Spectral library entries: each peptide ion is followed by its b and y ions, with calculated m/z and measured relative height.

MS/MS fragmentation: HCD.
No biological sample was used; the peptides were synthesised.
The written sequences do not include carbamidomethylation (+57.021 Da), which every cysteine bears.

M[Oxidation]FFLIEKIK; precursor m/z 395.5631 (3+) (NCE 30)
147.11, 0.338 <y1>; 194.65, 0.020 <y3++>; 259.17, 0.015 <y4++>; 260.20, 0.468 <y2>; 295.11, 0.200 <b2>
315.71, 0.104 <y5++>; 372.25, 0.109 <y6++>; 388.29, 0.358 <y3>; 442.18, 0.443 <b3>; 445.79, 0.075 <y7++>
517.33, 1.000 <y4>; 555.26, 0.027 <b4>; 630.42, 0.503 <y5>; 743.50, 0.185 <y6>; 890.57, 0.020 <y7>

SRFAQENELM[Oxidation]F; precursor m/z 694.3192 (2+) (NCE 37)
166.09, 0.086 <y1>; 244.14, 0.083 <b2>; 295.66, 0.009 <b5++>; 313.12, 0.218 <y2>; 360.18, 0.021 <b6++>
391.21, 0.036 <b3>; 417.20, 0.024 <b7++>; 426.21, 0.016 <y3>; 462.25, 0.132 <b4>; 481.72, 0.091 <b8++>
590.30, 0.235 <b5>; 719.35, 0.263 <b6>; 833.39, 0.277 <b7>; 962.43, 1.000 <b8>; 1075.52, 0.184 <b9>

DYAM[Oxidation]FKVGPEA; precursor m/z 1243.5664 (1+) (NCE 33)
279.10, 0.294 <b2>; 316.15, 0.125 <y3>; 350.13, 1.000 <b3>; 373.17, 0.116 <y4>; 472.24, 0.073 <y5>
497.17, 0.970 <b4>; 600.34, 0.388 <y6>; 644.24, 0.328 <b5>; 747.40, 0.134 <y7>; 772.33, 0.083 <b6>
871.40, 0.493 <b7>; 894.44, 0.032 <y8>; 928.42, 0.170 <b8>; 965.48, 0.020 <y9>

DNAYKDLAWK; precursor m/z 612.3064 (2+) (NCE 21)
147.11, 0.384 <y1>; 230.08, 0.381 <b2>; 301.11, 0.337 <b3>; 333.19, 0.327 <y2>; 404.23, 0.112 <y3>
462.25, 0.041 <y7++>; 464.18, 0.120 <b4>; 497.77, 0.375 <y8++>; 517.31, 0.437 <y4>; 554.79, 1.000 <y9++>
632.34, 0.222 <y5>; 707.30, 0.400 <b6>; 760.44, 0.299 <y6>; 820.38, 0.086 <b7>; 891.42, 0.323 <b8>
923.50, 0.373 <y7>; 994.54, 0.177 <y8>; 1077.50, 0.275 <b9>

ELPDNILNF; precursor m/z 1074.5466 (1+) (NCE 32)
243.13, 0.213 <b2>; 280.13, 0.285 <y2>; 393.21, 0.081 <y3>; 455.21, 0.092 <b4>; 569.26, 0.953 <b5>
682.34, 1.000 <b6>; 795.42, 0.192 <b7>; 832.42, 0.386 <y7>